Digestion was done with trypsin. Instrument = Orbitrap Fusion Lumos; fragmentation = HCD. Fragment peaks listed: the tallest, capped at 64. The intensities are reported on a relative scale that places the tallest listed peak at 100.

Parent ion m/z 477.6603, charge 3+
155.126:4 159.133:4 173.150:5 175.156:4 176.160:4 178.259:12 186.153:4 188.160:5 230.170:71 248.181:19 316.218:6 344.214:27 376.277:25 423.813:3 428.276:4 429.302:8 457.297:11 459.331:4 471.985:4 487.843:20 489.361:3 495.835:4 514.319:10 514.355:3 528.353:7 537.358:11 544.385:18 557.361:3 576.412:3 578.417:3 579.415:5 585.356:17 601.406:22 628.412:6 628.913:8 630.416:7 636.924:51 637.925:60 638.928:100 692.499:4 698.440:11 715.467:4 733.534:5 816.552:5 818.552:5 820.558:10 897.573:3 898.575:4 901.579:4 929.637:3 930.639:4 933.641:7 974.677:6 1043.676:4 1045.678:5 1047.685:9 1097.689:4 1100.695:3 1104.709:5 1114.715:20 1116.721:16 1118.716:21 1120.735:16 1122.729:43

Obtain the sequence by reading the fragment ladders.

The precursor appears at m/z 477.6603 with charge 3+; its neutral mass is 1429.959 Da.

y ions read from the C-terminal end; the starting point is water plus a proton (19.018):
y1 376.277: +357.259 = K(+229.16)
y2 733.534: +357.257 = K(+229.16)
y? 974.677: +241.143 = maybe L/I + Q; order not shown
Step from the last y ion to MH+: 456.29 = maybe A + R, or L/I + N, or Q + V, after taking off the terminal +229.16; order not shown

We read the b series from the N-terminus, starting from a proton (1.007):
b1 344.214: +343.207 = N with the terminal +229.16
b2 457.297: +113.083 = L/I
b3 514.319: +57.022 = G
b4 585.356: +71.037 = A
b5 698.440: +113.084 = L/I
Beyond the last b ion, up to the whole peptide (MH+, less water): 714.52 = possibly K(+229.16) + K(+229.16)

So the match is (tmt)-NLGALK(tmt)K(tmt), and its mass works out to 1429.959 Da. The steps do not tell L from I, so the letters chosen there are not shown by the ladders.

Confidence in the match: firm
Peak identities:
ion	m/z
whole tag	230.170
b1	344.214
y1	376.277
y5^2	487.843
y6^2	544.385
b4	585.356
b5	698.440
b2	457.297
b3	514.319
a2	429.302
b6^2	528.353
y5	974.677
a1	316.218
y2	733.534
y4^2	459.331
prec-NH3^3	471.985
y3^2	423.813
a4	557.361